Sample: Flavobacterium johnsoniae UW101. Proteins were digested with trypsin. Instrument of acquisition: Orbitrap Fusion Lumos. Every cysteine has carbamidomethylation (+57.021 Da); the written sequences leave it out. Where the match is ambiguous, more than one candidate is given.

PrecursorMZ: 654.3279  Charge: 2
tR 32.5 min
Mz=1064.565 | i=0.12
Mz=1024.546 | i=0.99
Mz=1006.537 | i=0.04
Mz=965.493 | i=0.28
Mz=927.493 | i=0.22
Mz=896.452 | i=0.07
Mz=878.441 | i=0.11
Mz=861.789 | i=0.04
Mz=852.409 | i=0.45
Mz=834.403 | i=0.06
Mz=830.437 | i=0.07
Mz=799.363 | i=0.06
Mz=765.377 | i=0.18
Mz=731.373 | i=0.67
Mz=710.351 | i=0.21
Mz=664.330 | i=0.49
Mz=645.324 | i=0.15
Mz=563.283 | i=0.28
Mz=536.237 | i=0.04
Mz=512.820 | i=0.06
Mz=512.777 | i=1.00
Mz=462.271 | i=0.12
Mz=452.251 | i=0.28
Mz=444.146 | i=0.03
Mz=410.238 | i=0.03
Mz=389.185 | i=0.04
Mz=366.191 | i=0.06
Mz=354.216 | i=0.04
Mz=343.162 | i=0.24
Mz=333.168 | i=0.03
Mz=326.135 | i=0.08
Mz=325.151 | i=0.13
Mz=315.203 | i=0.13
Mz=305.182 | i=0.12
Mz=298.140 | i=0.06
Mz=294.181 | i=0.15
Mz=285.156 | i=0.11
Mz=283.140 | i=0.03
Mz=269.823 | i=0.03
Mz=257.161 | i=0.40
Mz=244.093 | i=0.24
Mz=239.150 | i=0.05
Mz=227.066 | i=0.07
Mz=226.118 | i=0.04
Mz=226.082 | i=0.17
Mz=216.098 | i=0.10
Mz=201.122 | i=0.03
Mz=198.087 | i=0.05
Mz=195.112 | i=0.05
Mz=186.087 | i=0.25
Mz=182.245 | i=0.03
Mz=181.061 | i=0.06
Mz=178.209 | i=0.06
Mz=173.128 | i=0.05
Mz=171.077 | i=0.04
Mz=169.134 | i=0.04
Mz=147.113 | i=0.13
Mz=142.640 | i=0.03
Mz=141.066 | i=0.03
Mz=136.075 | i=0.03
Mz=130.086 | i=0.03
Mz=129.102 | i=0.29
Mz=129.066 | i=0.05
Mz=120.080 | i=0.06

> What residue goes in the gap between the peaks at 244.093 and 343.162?
The gap equals 99.069 and corresponds to valine (V), which has a residue mass of 99.068.

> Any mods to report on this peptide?
No modification to report.

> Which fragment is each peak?
147.113 = y1 +K; 305.182 = y3 +GT; 452.251 = y4 +F; 664.330 = y6 +PD; 765.377 = y7 +T; 852.409 = y8 +S; 965.493 = y9 +L; 1064.565 = y10 +V; 244.093 = b2 +QD; 343.162 = b3 +V; 129.102 = y1-18; 130.086 = y1-17; 834.403 = y8-18; 226.082 = b2-18; 227.066 = b2-17; 325.151 = b3-18; 326.135 = b3-17; 216.098 = a2; 645.324 = precursor-18^2+; 120.080 = imm F

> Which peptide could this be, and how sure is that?
- QDVLSTPDFGTK [99%]

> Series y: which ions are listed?
y1, y3, y4, y6, y7, y8, y9 and y10.

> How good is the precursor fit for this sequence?
The mass error is +0.6 ppm, as the calculated m/z is 654.3275.